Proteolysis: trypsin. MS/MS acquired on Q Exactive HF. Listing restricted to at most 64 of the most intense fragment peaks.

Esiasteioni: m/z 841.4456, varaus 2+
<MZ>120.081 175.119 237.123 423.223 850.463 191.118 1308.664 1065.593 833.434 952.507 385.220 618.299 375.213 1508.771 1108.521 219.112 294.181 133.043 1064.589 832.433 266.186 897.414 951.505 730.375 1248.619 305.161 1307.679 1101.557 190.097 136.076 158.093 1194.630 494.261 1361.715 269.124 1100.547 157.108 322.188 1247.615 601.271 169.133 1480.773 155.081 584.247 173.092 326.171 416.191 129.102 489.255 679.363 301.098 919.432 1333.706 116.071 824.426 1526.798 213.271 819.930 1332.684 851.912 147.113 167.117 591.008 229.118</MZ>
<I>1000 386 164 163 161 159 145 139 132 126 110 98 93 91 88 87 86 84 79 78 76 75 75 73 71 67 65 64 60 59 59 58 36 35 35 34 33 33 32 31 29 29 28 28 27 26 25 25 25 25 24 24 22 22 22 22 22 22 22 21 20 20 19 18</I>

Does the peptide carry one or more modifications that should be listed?
Negative.

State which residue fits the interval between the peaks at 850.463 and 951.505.
gap=101.042; residue=threonine (T); residue mass=101.048

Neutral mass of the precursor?
Taking the proton mass 1.00728 off the m/z and then multiplying by 2 gives 1680.877 Da.

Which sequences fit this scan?
AFRNEITPGNFIFR
Conf.: near certain, 99%

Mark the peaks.
120.08 = imm(F), 155.08 = internal-PG, 157.11 = y1-18, 158.09 = y1-17, 175.12 = y1, 191.12 = a2, 219.11 = b2, 269.12 = internal-PGN, 305.16 = y2-17, 322.19 = y2, 375.21 = b3, 416.19 = internal-PGNF, 489.26 = b4, 601.27 = b5-17, 618.30 = b5, 679.36 = y5-17, 832.43 = b7, 833.43 = y7-17, 850.46 = y7, 951.51 = y8, 1064.59 = y9, 1100.55 = b10, 1247.62 = b11, 1307.68 = y11

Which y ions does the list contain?
y1, y2, y7, y8, y9 and y11.

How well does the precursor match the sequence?
Expected m/z 841.4441; deviation +1.8 ppm.

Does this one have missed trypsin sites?
The missed-cleavage count is 1, with no cut after R3.